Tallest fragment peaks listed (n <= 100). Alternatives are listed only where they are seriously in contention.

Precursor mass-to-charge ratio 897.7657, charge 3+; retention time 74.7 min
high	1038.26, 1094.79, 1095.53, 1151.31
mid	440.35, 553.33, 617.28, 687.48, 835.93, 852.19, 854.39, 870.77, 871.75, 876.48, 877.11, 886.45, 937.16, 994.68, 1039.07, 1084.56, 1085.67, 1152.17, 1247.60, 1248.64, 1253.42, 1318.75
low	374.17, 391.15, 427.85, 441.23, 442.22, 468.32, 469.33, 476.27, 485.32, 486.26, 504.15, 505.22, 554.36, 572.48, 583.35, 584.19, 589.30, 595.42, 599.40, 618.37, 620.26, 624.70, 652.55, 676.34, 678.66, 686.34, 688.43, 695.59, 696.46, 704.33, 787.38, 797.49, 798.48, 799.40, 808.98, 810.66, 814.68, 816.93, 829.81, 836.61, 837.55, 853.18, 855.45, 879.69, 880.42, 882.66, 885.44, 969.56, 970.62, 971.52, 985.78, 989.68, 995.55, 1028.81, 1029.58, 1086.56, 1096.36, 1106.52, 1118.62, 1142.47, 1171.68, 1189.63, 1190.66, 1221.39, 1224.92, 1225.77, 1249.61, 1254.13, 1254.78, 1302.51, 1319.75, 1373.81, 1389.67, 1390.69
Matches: {"GEGM[+15.9949]ILSDAVEAIAAYDDGTIDLHAK": "very strong"}
Calculated monoisotopic mass: 2690.2745 Da
Backbone bonds with an ion: 17 of 25
Measured neutral mass: 2690.275 Da
Order taken from the database: G1-M4, A9-E11, L23-K26
Peaks accounted for: 391.15 -> b(4), 468.32 -> y(4), 486.26 -> b(5)-H2O, 504.15 -> b(5), 505.22 -> b(5) iso1, 583.35 -> y(5), 584.19 -> y(5) iso1, 589.30 -> a(6), 617.28 -> b(6), 618.37 -> b(6) iso1, 695.59 -> y(13) 2+, 696.46 -> y(6), 787.38 -> y(15) 2+, 797.49 -> y(7), 854.39 -> y(8), 855.45 -> y(8) iso1, 937.16 -> y(18) 2+, 969.56 -> y(9), 970.62 -> y(9) iso1, 994.68 -> y(19) 2+, 1038.26 -> y(20) 2+, 1084.56 -> y(10), 1085.67 -> y(21)-H2O 2+, 1094.79 -> y(21) 2+, 1151.31 -> y(22) 2+, 1189.63 -> b(12), 1190.66 -> b(12) iso1, 1247.60 -> y(11), 1248.64 -> y(11) iso1, 1318.75 -> y(12), 1319.75 -> y(12) iso1, 1389.67 -> y(13), 1390.69 -> y(13) iso1

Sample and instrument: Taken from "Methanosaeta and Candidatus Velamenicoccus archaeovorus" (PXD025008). The sample: run type: fraction series; organism: Methanosaeta and Candidatus Velamenicoccus archaeovorus (enrichment culture); material: cells; medium: methanogenic medium with limonene as carbon source; extract: 10 000 S pellet (10kS cells); fraction: gel slice 02. Proteins were digested with trypsin. Spectra were acquired by CID fragmentation; the instrument was LTQ Orbitrap Velos. Fragment masses are of low resolution, good to about 0.5 m/z.